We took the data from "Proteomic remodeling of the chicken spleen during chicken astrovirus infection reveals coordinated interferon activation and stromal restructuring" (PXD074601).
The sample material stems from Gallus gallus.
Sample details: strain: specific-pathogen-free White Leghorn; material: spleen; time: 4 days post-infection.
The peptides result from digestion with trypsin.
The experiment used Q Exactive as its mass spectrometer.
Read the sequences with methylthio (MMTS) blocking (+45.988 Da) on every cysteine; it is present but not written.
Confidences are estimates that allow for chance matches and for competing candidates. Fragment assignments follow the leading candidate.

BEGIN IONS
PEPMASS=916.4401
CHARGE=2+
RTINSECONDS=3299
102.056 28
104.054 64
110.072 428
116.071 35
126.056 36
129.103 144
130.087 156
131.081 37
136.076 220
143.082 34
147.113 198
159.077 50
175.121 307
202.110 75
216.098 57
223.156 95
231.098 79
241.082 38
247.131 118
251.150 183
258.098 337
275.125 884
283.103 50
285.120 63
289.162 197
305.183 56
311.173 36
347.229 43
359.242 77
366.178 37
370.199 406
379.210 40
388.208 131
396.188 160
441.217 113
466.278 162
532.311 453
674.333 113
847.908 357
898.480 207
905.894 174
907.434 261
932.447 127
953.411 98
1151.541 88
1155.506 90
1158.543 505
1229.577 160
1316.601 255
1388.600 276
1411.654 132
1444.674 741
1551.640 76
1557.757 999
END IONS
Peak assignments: y(1) +R at 175.121, y(3) +AL at 359.242, y(8) at 932.447, y(10) +PE at 1158.543, y(11) +A at 1229.577, y(12) +S at 1316.601, y(14) +GA at 1444.674, y(15) +L at 1557.757, y(16) 2+ +H at 847.908, b(2) +HH at 275.125, b(3) +L at 388.208, b(7) at 674.333, b(3)-H2O at 370.199, a(2) at 247.131, parent-H2O 2+ at 907.434, int. AS-CO at 131.081, int. AS at 159.077, int. GAS at 216.098, int. HL-CO at 223.156, int. HL at 251.150, int. HLGA at 379.210, Imm-E at 102.056, Imm-M at 104.054, Imm-H at 110.072
Matches:
- HHLGASAPESPEMEALR [secure, 99%]
Formula: C77H122N24O26S
Error: -1.4 ppm
Explained intensity: 62%
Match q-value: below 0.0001
Protein: MYC binding protein (MYCBP, A0A8V0YT59)
Protein positions: 92-108
Order not shown by the fragments: G4-A5, P8-E9, S10-E14, A15-L16